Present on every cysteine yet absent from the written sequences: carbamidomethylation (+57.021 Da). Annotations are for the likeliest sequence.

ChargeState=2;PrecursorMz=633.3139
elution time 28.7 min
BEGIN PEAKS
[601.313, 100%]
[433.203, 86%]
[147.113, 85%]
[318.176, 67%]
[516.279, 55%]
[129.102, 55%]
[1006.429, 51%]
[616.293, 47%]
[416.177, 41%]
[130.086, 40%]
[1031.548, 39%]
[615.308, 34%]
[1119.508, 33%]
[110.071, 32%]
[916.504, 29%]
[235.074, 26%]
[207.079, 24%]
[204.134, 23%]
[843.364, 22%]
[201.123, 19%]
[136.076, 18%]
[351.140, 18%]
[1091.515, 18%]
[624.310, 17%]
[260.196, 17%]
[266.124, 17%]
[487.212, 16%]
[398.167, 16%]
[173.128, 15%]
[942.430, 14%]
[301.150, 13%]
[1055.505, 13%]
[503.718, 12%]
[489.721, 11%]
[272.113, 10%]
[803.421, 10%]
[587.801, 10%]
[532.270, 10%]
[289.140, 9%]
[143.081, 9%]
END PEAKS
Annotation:
  129.102 y1-H2O+
  130.086 y1-NH3+
  136.076 Imm-Y
  147.113 y1+
  207.079 a2+
  235.074 b2+
  260.196 y2+
  503.718 b8++
  516.279 y8++
  601.313 precursor-CH4SO++
  624.310 precursor-H2O++
  843.364 b7+
  942.430 b8-CH4SO+
  1006.429 b8+
  1031.548 y8+
  1091.515 a9+
  1119.508 b9+
Ranked matches:
* M[+15.9949]SPPREEYIK, probability 90%
PTMs: oxidation on M1 | Theoretical neutral mass: 1264.6122 Da | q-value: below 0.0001 | Residues the ladder does not order: M1-S2, P3-E7

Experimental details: Derived from Marchantia polymorpha. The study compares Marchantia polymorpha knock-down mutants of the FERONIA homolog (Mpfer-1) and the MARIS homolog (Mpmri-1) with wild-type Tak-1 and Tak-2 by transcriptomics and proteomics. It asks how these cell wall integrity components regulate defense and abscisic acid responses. The sample: run type: fraction series; material: thallus with rhizoids; pooled conditions: Tak-1, Tak-2, Mpfer-1, Mpmri-1; extract: strong cation exchange fractionation; fraction: SCX fraction 8. The enzyme used for digestion was trypsin. Instrument and fragmentation method: Q Exactive Plus, HCD.